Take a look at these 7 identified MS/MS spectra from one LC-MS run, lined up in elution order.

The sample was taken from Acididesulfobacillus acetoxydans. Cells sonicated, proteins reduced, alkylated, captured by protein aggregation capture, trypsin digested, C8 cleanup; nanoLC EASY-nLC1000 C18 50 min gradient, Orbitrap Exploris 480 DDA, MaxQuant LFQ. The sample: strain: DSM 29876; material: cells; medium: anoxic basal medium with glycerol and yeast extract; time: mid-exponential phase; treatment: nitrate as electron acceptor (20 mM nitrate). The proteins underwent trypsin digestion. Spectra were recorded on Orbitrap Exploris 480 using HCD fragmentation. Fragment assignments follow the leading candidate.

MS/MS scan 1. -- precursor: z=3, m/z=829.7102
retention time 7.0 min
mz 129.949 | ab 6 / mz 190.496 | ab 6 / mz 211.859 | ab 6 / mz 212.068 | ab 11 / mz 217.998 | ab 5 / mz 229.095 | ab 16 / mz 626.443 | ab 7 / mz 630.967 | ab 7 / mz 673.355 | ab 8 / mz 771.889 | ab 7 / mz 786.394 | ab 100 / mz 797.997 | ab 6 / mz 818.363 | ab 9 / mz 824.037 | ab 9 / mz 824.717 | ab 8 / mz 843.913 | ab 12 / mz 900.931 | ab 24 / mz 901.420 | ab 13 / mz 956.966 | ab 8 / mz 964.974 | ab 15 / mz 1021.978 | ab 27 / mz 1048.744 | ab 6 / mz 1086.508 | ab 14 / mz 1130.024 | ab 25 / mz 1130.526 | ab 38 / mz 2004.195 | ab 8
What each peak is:
673.355,y(12) 2+
786.394,y(14) 2+ +PE
843.913,y(15) 2+ +D
900.931,y(16) 2+ +N
964.974,y(17) 2+ +Q
1021.978,y(18) 2+ +N
1086.508,y(19) 2+ +E
1130.024,y(20) 2+ +S
229.095,b(2) +NN
212.068,b(2)-NH3
824.037,p-NH3 3+
1130.526,y(20) 2+ iso1
Suggested sequence: NNSENQNDPENAGSEGKEERLR
Est. probability: 90%
Runners-up: none
Molecular formula: C96H155N35O43 | Error: +2.8 ppm | Explained intensity: 75% | Bonds covered: 8 of 21 | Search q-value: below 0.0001 | Protein: NAD synthase (DEACI_2545, A0A8S0Y3A7)

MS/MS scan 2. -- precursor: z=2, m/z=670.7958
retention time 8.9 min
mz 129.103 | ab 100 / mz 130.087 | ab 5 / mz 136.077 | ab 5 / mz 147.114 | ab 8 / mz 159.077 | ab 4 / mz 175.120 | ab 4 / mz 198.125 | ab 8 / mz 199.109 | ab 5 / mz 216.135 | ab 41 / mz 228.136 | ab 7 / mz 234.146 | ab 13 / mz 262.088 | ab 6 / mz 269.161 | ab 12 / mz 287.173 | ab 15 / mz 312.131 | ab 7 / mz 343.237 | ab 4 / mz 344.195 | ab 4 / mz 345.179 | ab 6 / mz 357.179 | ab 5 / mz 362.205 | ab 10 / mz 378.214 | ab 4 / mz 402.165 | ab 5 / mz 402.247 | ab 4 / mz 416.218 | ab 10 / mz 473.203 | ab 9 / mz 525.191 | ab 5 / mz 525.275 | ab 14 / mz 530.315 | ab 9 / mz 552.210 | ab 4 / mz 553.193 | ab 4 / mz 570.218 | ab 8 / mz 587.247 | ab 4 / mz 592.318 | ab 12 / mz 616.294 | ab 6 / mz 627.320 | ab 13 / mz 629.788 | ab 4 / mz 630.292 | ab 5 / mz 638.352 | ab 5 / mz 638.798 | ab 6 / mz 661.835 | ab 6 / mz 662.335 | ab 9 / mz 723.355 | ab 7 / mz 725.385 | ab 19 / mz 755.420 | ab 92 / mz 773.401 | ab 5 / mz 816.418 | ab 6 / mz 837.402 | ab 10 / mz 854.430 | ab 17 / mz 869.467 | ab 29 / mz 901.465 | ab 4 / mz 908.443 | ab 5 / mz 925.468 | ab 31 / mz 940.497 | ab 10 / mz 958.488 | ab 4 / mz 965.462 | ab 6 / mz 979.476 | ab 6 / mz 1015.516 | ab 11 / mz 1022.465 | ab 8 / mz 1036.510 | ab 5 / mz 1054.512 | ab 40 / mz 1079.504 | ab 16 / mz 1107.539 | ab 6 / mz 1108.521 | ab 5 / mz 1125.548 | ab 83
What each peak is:
147.114,y(1) +K
592.318,y(5)
723.355,y(6) +M
837.402,y(7) +N
908.443,y(8) +A
965.462,y(9) +G
1079.504,y(11) +GG
262.088,b(3) +GGM[Oxidation]
129.103,y(1)-H2O
130.087,y(1)-NH3
343.237,y(3)-CH4SO
773.401,y(7)-CH4SO
901.465,y(9)-CH4SO
958.488,y(10)-CH4SO
312.131,b(5)-CH4SO
638.798,p-CH4SO 2+
Suggested sequence: GGM[Oxidation]GGGANMGQM[Oxidation]LK
Est. probability: 90%
Runners-up: none
Molecular formula: C51H89N17O19S3 | Error: +6.5 ppm | Explained intensity: 25% | Bonds covered: 7 of 13 | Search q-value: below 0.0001 | Protein: Nucleoid-associated protein DEACI_0491 (DEACI_0491, A0A8S0XUY3)

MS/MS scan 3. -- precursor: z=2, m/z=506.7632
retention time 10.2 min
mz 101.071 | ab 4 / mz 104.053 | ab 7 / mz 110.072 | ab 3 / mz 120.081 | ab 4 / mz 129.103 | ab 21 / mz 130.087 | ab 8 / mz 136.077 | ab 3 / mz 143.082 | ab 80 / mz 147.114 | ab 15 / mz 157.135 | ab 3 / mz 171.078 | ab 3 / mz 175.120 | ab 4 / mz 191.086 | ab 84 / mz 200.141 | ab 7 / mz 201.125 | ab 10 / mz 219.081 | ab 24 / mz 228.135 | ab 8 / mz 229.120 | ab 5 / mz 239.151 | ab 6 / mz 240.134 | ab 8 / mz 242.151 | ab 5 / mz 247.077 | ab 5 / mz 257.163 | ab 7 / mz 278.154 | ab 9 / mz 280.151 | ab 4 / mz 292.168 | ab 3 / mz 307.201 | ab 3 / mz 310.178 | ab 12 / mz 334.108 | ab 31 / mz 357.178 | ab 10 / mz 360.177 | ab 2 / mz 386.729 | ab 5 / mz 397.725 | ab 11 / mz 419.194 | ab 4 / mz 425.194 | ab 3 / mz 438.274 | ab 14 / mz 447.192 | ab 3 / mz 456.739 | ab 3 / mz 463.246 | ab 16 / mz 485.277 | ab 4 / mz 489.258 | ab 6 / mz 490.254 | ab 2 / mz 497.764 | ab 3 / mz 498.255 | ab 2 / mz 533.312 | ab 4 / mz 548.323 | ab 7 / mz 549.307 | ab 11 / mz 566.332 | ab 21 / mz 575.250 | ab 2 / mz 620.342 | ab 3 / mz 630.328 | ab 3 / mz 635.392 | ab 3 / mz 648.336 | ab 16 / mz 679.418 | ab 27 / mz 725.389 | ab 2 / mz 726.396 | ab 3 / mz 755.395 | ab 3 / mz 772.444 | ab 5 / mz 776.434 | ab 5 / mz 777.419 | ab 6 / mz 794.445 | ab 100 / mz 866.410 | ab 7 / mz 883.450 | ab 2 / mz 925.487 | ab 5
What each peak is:
147.114,y(1) +K
310.178,y(2) +Y
438.274,y(3) +K
566.332,y(4) +Q
679.418,y(5) +I
794.445,y(6) +D
397.725,y(6) 2+
925.487,y(7) +M
463.246,y(7) 2+
219.081,b(2) +SM
334.108,b(3) +D
447.192,b(4) +I
575.250,b(5) +Q
866.410,b(7) +KY
129.103,y(1)-H2O
130.087,y(1)-NH3
292.168,y(2)-H2O
548.323,y(4)-H2O
549.307,y(4)-NH3
776.434,y(6)-H2O
777.419,y(6)-NH3
425.194,b(7)-NH3 2+
191.086,a(2)
419.194,a(4)
201.125,DI-CO internal
229.120,DI internal
242.151,IQ internal
247.077,MD internal
257.163,QK internal
357.178,DIQ internal
485.277,DIQK internal
533.312,IQKY internal
101.071,immonium Q
104.053,immonium M
136.077,immonium Y
Suggested sequence: SMDIQKYK
Est. probability: 99%
Runners-up: none
Molecular formula: C44H73N11O14S | Error: +5.9 ppm | Explained intensity: 71% | Bonds covered: 7 of 7 | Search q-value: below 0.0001 | Protein: C-terminal-processing peptidase S41A (DEACI_0327, A0A8S0X320)

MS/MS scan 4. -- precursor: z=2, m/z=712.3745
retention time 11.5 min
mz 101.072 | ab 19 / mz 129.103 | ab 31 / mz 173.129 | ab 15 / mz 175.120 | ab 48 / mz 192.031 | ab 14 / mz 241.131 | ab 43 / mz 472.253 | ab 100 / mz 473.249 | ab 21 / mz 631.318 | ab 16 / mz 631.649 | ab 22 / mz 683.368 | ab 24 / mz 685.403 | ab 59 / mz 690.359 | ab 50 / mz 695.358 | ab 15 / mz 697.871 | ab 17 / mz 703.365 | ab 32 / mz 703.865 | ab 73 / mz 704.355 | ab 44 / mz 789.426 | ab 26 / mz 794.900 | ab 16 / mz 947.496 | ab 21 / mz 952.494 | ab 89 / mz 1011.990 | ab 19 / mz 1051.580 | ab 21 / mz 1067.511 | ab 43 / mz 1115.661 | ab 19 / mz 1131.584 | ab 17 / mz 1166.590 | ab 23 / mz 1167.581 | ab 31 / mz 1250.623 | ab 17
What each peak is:
175.120,y(1) +R
789.426,y(7)
952.494,y(8) +Y
1067.511,y(9) +D
1166.590,y(10) +V
472.253,b(4)
241.131,b(2)-NH3
703.365,p-H2O 2+
703.865,p-NH3 2+
101.072,immonium Q
Suggested sequence: TRVDYSVNQSVR
Est. probability: 90%
Runners-up: none
Molecular formula: C59H98N20O21 | Error: +9.1 ppm | Explained intensity: 50% | Bonds covered: 5 of 11 | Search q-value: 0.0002 | Protein: Transcription termination/antitermination protein NusG (nusG, A0A8S0W1Y4)

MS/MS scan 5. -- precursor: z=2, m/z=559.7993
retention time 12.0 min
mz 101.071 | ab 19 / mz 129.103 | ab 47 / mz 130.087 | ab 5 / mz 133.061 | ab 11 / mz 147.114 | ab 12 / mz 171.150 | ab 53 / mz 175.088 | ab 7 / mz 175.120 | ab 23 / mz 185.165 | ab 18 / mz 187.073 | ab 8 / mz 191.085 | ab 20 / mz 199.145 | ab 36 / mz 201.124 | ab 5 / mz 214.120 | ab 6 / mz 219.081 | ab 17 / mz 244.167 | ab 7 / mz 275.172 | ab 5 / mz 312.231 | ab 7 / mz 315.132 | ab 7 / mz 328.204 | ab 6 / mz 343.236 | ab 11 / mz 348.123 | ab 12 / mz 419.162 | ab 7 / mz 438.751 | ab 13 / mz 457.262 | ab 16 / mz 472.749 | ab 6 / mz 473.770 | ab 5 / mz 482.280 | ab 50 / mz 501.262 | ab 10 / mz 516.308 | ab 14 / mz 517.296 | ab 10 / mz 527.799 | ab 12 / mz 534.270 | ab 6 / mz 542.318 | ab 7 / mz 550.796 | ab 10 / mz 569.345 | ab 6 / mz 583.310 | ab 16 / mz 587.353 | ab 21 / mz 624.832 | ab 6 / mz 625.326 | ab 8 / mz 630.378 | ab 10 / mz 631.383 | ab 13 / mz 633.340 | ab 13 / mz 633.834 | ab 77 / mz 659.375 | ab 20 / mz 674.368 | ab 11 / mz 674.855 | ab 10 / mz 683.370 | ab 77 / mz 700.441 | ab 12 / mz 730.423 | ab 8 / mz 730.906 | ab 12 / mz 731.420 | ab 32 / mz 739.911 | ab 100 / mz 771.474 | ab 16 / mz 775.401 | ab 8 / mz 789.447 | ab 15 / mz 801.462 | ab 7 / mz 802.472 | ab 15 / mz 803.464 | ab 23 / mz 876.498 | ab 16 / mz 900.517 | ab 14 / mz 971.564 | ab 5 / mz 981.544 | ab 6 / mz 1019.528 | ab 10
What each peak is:
147.114,y(1) +K
275.172,y(2) +Q
516.308,y(5) +AGI
587.353,y(6) +A
700.441,y(7) +I
771.474,y(8) +A
900.517,y(9) +E
971.564,y(10) +A
219.081,b(2) +M[Oxidation]A
348.123,b(3) +E
419.162,b(4) +A
129.103,y(1)-H2O
130.087,y(1)-NH3
191.085,a(2)
527.799,p-CH4SO 2+
550.796,p-H2O 2+
101.071,immonium Q
Suggested sequence: M[Oxidation]AEAIAAGIQK
Est. probability: 99%
Runners-up: none
Molecular formula: C47H83N13O16S | Error: +3.5 ppm | Explained intensity: 23% | Bonds covered: 8 of 10 | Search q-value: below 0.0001 | Protein: Anaerobic nitric oxide reductase flavorubredoxin (DEACI_1566, A0A8S0WYQ5)

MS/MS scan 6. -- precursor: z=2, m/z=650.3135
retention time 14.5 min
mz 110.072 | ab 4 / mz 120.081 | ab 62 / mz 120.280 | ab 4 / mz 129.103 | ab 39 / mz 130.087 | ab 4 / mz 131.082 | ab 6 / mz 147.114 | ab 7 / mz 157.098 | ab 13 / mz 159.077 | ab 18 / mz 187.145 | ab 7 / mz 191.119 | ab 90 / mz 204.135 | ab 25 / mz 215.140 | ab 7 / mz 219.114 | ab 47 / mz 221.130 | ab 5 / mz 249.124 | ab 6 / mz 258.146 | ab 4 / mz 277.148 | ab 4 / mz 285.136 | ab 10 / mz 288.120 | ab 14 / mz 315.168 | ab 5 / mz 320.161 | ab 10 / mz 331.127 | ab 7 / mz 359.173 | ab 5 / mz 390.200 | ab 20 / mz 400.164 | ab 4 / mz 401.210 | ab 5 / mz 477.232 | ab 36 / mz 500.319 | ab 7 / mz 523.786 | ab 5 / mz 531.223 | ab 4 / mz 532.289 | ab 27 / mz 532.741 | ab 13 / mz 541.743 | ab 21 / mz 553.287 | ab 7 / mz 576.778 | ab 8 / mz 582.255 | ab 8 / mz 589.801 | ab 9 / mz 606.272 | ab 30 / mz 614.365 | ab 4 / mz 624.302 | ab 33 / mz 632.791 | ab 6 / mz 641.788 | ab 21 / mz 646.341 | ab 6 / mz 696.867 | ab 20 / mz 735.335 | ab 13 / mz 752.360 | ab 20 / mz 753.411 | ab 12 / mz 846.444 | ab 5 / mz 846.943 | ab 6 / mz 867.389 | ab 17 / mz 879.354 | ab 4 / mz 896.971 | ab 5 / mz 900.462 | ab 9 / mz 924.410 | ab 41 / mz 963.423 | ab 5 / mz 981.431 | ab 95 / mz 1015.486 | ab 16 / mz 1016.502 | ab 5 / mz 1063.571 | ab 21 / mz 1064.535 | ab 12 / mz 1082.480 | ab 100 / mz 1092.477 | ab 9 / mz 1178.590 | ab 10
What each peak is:
900.462,y(7)
1015.486,y(8) +D
576.778,y(9) 2+ +H
285.136,b(2) +FH
400.164,b(3) +D
110.072,immonium H
120.081,immonium F
Suggested sequence: FHDYYATVQR
Est. probability: 90%
Runners-up: none
Molecular formula: C60H82N16O17 | Error: +6.2 ppm | Explained intensity: 10% | Bonds covered: 3 of 9 | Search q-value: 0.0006 | Protein: Regulatory protein DeoR (DEACI_0890, A0A8S0W215)
Further peaks fit a co-eluting peptide: AFTGGDQFSGEGK (2+, m/z 650.80): y(1) 147.114, y(2) 204.135, b(2) 219.114, b(3) 320.161, y(4) 390.200, y(5) 477.232, y(6) 624.302, y(7) 752.360, y(8) 867.389, y(9) 924.410, y(10) 981.431, y(11) 1082.480

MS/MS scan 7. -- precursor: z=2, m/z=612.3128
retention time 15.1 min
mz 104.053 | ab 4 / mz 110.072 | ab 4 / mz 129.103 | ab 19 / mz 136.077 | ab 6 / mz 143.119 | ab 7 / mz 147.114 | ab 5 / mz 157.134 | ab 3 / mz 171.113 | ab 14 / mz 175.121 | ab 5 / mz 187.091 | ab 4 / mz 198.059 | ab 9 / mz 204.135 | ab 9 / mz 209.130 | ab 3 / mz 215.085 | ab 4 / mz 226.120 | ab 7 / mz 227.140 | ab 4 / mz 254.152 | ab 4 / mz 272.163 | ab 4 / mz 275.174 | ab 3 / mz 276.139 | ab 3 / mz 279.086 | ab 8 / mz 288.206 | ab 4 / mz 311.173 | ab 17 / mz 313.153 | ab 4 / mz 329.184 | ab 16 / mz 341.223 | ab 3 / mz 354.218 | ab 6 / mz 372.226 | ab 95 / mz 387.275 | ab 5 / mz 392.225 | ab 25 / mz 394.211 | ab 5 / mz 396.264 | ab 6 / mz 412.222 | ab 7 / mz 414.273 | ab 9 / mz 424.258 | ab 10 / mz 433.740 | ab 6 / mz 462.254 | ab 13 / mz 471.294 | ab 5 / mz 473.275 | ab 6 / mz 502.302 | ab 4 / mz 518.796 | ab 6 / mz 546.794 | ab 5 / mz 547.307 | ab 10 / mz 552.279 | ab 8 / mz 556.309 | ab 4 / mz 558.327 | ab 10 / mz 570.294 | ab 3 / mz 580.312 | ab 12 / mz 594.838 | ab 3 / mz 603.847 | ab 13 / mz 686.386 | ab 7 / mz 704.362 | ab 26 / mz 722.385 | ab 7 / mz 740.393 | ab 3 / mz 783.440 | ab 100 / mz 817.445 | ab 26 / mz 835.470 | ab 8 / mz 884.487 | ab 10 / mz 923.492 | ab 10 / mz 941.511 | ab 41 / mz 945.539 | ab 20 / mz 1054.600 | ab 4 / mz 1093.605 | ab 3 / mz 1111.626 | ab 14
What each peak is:
175.121,y(1) +R
288.206,y(2) +L
387.275,y(3) +V
502.302,y(4) +D
704.362,y(6) +SD
817.445,y(7) +I
945.539,y(8) +K
473.275,y(8) 2+
546.794,y(9) 2+ +M[Oxidation]
279.086,b(2) +MM[Oxidation]
215.085,b(2)-CH4SO
580.312,p-CH4SO 2+
104.053,immonium M
Suggested sequence: MM[Oxidation]KISDDVLR
Est. probability: 90%
Runners-up: M[Oxidation]MKISDDVLR (confidence 10%)
Positional isomers that this scan does not fully resolve.
Molecular formula: C50H90N14O17S2 | Error: +5.0 ppm | Explained intensity: 18% | Bonds covered: 8 of 9 | Protein: Small ribosomal subunit protein bS6 (rpsF, A0A8S0X354)
Further peaks fit a co-eluting peptide: IGIGTPQSVPAGK (2+, m/z 612.85): y(1) 147.114, b(2) 171.113, y(2) 204.135, y(3) 275.174, b(4) 341.223, y(4) 372.226, y(5) 471.294, y(6) 558.327, y(7) 686.386, y(8) 783.440, y(9) 884.487, y(10) 941.511, y(11) 1054.600, y(12) 1111.626